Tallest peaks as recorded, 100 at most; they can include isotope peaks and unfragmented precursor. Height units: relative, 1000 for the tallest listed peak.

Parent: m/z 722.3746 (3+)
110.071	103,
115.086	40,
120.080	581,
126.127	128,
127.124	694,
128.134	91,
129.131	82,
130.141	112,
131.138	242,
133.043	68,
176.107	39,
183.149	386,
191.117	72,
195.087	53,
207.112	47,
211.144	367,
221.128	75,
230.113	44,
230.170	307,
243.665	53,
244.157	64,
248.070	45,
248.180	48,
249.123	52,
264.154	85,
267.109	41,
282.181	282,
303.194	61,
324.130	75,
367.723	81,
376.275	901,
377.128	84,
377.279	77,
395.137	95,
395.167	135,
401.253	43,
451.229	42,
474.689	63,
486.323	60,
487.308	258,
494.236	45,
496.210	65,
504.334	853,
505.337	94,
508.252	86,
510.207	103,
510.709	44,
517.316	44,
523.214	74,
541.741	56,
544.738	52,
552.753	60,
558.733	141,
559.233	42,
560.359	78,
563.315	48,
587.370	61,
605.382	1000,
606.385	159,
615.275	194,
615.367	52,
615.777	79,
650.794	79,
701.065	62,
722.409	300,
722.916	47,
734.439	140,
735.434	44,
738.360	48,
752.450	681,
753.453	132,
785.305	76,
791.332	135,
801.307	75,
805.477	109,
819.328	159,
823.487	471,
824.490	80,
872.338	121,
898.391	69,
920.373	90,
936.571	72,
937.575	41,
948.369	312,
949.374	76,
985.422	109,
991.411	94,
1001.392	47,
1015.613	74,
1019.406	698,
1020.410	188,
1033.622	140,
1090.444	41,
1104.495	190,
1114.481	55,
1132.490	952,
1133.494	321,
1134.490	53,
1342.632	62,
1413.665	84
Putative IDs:
  FSC[Carbamidomethyl]MVGHEALPLAFTQK[TMT6plex]: very strong, 99%
Calculated monoisotopic mass: 2164.1012 Da | Observed mass: 2164.102 Da
Identified fragments: 376.275: y1, 504.334: y2, 605.382: y3, 303.194: y3²⁺, 752.450: y4, 823.487: y5, 936.571: y6, 1033.622: y7, 517.316: y7²⁺, 395.137: b3, 819.328: b7, 948.369: b8, 474.689: b8²⁺, 1019.406: b9, 510.207: b9²⁺, 1132.490: b10, 615.275: b11²⁺, 1342.632: b12, 1413.665: b13, 486.323: y2-H2O, 487.308: y2-NH3, 244.157: y2-NH3²⁺, 587.370: y3-H2O, 734.439: y4-H2O, 367.723: y4-H2O²⁺, 805.477: y5-H2O, 1015.613: y7-H2O, 377.128: b3-H2O, 1001.392: b9-H2O, 1114.481: b10-H2O, 207.112: a2, 791.332: a7, 920.373: a8, 991.411: a9, 1104.495: a10, 183.149: internal-LP-CO, 195.087: internal-GH, 211.144: internal-LP, 221.128: internal-FT-CO, 230.113: internal-TQ, 248.070: internal-SC[Carbamidomethyl], 249.123: internal-FT, 267.109: internal-HE, 282.181: internal-ALP, 324.130: internal-GHE, 395.167: internal-GHEA, 451.229: internal-HEAL, 110.071: immonium H, 120.080: immonium F, 133.043: immonium C(cam), 230.170: tag ion, 126.127: reporter, 127.124: reporter, 128.134: reporter, 129.131: reporter, 130.141: reporter, 131.138: reporter, 377.279: y1 M+1, 505.337: y2 M+1, 510.709: b9²⁺ M+1, 606.385: y3 M+1, 615.777: b11²⁺ M+1, 753.453: y4 M+1, 824.490: y5 M+1, 937.575: y6 M+1, 949.374: b8 M+1, 1020.410: b9 M+1, 1133.494: b10 M+1, 1134.490: b10 M+2

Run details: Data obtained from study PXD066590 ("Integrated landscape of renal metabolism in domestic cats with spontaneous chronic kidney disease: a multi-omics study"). Sample source (organism): Felis catus. Experimental condition: material: kidney medulla. Digestion was done with trypsin. Mass spectrometer: Orbitrap Fusion Lumos.